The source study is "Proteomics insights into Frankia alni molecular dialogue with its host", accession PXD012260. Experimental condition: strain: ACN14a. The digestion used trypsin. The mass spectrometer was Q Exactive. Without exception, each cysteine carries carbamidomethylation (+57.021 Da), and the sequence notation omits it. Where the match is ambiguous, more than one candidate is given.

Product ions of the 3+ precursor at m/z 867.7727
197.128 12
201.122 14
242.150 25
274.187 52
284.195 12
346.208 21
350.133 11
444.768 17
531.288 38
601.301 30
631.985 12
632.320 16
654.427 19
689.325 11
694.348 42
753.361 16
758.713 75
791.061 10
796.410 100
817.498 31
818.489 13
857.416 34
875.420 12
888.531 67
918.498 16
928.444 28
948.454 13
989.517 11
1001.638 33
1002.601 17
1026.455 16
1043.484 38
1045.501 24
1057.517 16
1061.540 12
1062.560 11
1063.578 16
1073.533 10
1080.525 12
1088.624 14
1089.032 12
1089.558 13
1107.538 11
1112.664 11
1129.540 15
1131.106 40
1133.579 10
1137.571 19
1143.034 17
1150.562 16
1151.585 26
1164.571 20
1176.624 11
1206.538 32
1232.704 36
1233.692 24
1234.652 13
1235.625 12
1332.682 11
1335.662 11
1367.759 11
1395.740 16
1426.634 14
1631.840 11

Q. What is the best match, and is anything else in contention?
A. RIILGTYALSSGYYDAYYGQAQK
Probability: 99%

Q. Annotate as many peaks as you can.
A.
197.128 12 unknown
201.122 14 unknown
242.150 25 unknown
274.187 52 unknown
284.195 12 int. ILG
346.208 21 y3+
350.133 11 int. YDA
444.768 17 b8++
531.288 38 y5+
601.301 30 unknown
631.985 12 unknown
632.320 16 unknown
654.427 19 b6+
689.325 11 unknown
694.348 42 y6+
753.361 16 unknown
758.713 75 unknown
791.061 10 unknown
796.410 100 unknown
817.498 31 b7+
818.489 13 unknown
857.416 34 y7+
875.420 12 unknown
888.531 67 b8+
918.498 16 unknown
928.444 28 y8+
948.454 13 unknown
989.517 11 unknown
1001.638 33 unknown
1002.601 17 unknown
1026.455 16 y9-NH3+
1043.484 38 y9+
1045.501 24 unknown
1057.517 16 unknown
1061.540 12 unknown
1062.560 11 unknown
1063.578 16 unknown
1073.533 10 unknown
1080.525 12 unknown
1088.624 14 unknown
1089.032 12 unknown
1089.558 13 unknown
1107.538 11 unknown
1112.664 11 unknown
1129.540 15 unknown
1131.106 40 unknown
1133.579 10 unknown
1137.571 19 unknown
1143.034 17 unknown
1150.562 16 unknown
1151.585 26 unknown
1164.571 20 unknown
1176.624 11 unknown
1206.538 32 y10+
1232.704 36 b12+
1233.692 24 unknown
1234.652 13 unknown
1235.625 12 unknown
1332.682 11 unknown
1335.662 11 unknown
1367.759 11 a13+
1395.740 16 b13+
1426.634 14 y12+
1631.840 11 unknown

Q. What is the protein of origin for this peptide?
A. Glutamyl-tRNA(Gln) amidotransferase subunit A (gatA, Q0RDI2), residues 386 to 408.